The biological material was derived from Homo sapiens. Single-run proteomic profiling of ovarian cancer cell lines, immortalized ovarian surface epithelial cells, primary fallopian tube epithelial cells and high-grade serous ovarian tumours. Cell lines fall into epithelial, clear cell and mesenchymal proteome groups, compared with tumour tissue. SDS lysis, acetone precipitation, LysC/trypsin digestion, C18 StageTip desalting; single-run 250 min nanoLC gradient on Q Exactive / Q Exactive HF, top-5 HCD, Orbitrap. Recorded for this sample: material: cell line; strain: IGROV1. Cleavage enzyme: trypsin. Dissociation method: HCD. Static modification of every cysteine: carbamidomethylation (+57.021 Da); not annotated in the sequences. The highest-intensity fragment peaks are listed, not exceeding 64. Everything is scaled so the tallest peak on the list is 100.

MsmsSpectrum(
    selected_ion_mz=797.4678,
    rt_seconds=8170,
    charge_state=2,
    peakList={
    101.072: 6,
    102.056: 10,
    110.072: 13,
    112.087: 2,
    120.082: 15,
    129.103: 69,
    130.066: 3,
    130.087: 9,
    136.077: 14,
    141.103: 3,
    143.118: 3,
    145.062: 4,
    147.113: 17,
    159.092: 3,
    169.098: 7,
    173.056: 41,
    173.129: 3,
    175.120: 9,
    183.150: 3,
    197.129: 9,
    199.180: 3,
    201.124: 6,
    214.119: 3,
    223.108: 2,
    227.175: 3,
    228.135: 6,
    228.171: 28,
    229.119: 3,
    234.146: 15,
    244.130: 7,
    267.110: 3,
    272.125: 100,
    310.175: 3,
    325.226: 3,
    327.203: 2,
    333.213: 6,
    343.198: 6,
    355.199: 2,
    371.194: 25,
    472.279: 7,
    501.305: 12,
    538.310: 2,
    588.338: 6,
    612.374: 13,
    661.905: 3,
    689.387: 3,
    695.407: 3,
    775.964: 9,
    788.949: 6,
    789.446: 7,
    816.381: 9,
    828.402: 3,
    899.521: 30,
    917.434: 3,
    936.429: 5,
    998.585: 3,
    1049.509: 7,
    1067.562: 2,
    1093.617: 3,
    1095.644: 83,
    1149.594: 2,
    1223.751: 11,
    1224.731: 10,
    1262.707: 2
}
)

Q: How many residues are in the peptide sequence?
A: Residues: 15.

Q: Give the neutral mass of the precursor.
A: Multiplying (m/z − 1.00728) by 2 gives a neutral mass of 1592.921 Da.

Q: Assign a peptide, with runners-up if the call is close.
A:
1. [Carbamyl]-EVVKPVPITSPAVSK, 0.99

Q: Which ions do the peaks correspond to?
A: Imm-E (102.056); y1-18 (129.103); y1-17 (130.087); internal PA-28 (141.103); a1 (145.062); y1 (147.113); internal PA (169.098); b1 (173.056); internal PV (197.129); internal VK (228.171); y2 (234.146); a2 (244.130); b2 (272.125); internal VKP (325.226); y3 (333.213); a3 (343.198); internal SPAV (355.199); b3 (371.194); y5 (501.305); b10-18(2+) (538.310); y6 (588.338); y12(2+) (612.374); y13(2+) (661.905); y7 (689.387); b6 (695.407); precursor-17(2+) (788.949); precursor-17(2+) isotope (789.446); y9 (899.521); y10 (998.585); b10 (1093.617); y11 (1095.644); y12 (1223.751)